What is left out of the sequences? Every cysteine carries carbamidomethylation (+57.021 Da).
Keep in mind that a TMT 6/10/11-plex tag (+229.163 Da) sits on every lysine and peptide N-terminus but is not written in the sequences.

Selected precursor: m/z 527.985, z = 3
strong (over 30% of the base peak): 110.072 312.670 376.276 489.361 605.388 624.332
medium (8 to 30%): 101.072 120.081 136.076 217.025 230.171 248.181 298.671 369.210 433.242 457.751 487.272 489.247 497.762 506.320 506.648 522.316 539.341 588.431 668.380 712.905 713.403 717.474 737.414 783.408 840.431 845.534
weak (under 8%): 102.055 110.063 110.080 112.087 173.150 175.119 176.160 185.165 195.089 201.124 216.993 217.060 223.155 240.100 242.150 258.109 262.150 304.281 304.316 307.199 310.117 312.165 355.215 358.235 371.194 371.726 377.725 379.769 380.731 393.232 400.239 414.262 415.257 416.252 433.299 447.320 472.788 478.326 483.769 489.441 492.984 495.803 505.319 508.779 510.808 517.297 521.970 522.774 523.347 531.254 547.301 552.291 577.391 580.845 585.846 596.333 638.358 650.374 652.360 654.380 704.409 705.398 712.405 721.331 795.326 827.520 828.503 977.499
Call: QEHIQEVLK [99%]
Mods: only the fixed ones
Molecular formula: C65[13C]8H122N16[15N]2O20
Explained intensity: 58%
Backbone bonds with an ion: 8 of 8
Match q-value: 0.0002
Protein match: Dedicator of cytokinesis protein 4 (Dock4, A0A8I5ZNR8)
Location: 695-703
Protein's organism: Rattus norvegicus
Precursor neutral mass: 1580.933 Da
Ions assigned: 101.072 [imm Q] | 102.055 [imm E] | 110.072 [imm H] | 230.171 [intact tag] | 240.100 [int(QE-H2O)] | 242.150 [int(IQ)] | 258.109 [int(QE)] | 312.670 [b3(2+)] | 358.235 [b1] | 369.210 [b4(2+)] | 371.194 [int(IQE)] | 376.276 [y1] | 414.262 [y5-H2O(2+)] | 433.242 [b5(2+)] | 487.272 [b2] | 489.247 [b6-NH3(2+)] | 489.361 [y2] | 497.762 [b6(2+)] | 522.316 [prec-NH3(3+)] | 539.341 [y7-H2O(2+)] | 547.301 [b7(2+)] | 588.431 [y3] | 596.333 [a3] | 624.332 [b3] | 717.474 [y4] | 737.414 [b4] | 827.520 [y5-H2O] | 828.503 [y5-NH3] | 845.534 [y5] | 977.499 [b6-NH3]

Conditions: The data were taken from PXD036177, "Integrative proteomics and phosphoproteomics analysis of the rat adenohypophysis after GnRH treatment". Taxon: Rattus norvegicus. Experimental condition: material: adenohypophysis; multiplexed conditions: negative control and GnRH (gonadorelin) treated. Digestion was done with trypsin. The measurements used Q Exactive HF as the mass spectrometer and HCD for fragmentation.